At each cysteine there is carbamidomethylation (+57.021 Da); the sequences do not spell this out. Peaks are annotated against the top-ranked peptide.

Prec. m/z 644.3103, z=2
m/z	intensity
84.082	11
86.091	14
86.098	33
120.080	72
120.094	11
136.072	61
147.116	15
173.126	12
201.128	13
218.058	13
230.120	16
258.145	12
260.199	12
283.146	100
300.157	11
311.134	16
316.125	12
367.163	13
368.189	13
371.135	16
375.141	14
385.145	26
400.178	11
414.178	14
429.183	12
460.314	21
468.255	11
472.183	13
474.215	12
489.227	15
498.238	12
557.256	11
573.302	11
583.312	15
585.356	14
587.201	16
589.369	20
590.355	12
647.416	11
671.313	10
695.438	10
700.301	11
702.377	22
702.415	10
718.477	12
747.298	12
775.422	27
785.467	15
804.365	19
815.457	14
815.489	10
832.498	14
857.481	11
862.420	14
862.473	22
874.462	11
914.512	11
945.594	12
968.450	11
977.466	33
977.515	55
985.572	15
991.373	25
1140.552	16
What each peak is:
260.199  y2 +LK
460.314  y4 +SI
775.422  y6 +WE
862.473  y7 +S
1140.552  y9 +YD
311.134  b2 +FY
283.146  a2
86.098  imm. L/I
120.080  imm. F
ID: FYDSWESILK
Chance of being right: 99%
Mods: none; Theoretical neutral mass: 1286.6183 Da; Mass error: -9.5 ppm; Intensity explained: 27%; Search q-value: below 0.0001; Precursor neutral mass: 1286.606 Da; Order not shown by the fragments: W5-E6, S7-I8, L9-K10

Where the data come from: The material is from Homo sapiens. Protease: trypsin. The mass spectrometer used for acquisition was TripleTOF 5600.